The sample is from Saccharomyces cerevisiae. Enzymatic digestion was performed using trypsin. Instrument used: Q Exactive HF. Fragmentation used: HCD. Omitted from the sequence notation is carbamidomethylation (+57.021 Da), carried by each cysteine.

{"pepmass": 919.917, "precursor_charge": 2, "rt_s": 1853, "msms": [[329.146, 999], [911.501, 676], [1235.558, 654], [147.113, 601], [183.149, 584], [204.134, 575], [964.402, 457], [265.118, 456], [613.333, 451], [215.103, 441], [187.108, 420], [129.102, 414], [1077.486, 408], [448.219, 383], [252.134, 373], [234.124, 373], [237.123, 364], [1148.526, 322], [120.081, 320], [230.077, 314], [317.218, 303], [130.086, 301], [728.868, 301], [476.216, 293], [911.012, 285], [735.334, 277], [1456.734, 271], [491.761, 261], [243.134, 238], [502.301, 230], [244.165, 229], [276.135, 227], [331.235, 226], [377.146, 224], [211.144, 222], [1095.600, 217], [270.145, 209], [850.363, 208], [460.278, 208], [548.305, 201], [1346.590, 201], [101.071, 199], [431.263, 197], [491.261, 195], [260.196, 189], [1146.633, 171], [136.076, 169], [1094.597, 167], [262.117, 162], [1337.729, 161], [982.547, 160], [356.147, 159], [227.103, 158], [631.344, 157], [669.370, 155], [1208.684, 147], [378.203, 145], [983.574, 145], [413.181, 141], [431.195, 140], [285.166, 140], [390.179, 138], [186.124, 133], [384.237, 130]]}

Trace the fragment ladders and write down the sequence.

The precursor, m/z 919.917 with charge state 2+, has neutral mass 1837.819 Da.

We read the y series from the C-terminus, starting from water plus a proton (19.018):
y1 147.113: +128.095 = K
y2 260.196: +113.083 = L/I
y3 331.235: +71.039 = A
y4 460.278: +129.043 = E
y6 735.334: +275.056 = a gap that fits C(+57.02) + D (order open)
y7 850.363: +115.029 = D
y8 964.402: +114.039 = N
y9 1077.486: +113.084 = L/I
y10 1148.526: +71.040 = A
y11 1235.558: +87.032 = S
Last y ion to MH+: 603.27 = a gap, not read here

b ladder, read from the N-terminal end, beginning with a proton (1.007):
b2 215.103: +214.096 = a gap that fits D + V (order open)
b3 329.146: +114.043 = N
b4 476.216: +147.070 = F

The complement of y 1235.558 lies 128.06 from b 476.216: Q

Result: [214.096 Da]NFQSALND[275.056 Da]EALK, incomplete where a mass is shown. L is written for L/I.

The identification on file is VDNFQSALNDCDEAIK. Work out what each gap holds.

214.096: VD, 214.095 by calculation
275.056: C(+57.02)D, 275.058 by calculation
Whole peptide: calculated 1837.815 Da, measured 1837.819.

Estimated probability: 0.99
Ions assigned: {"329.15": "b3", "1235.56": "y11", "147.11": "y1", "964.40": "y8", "215.10": "b2", "187.11": "a2", "129.10": "y1-H2O", "1077.49": "y9", "448.22": "a4", "1148.53": "y10", "120.08": "F immonium", "130.09": "y1-NH3", "476.22": "b4", "735.33": "y6", "331.24": "y3", "377.15": "internal DNF", "850.36": "y7", "460.28": "y4", "1346.59": "y12-NH3", "101.07": "Q immonium", "260.20": "y2", "390.18": "internal NFQ"}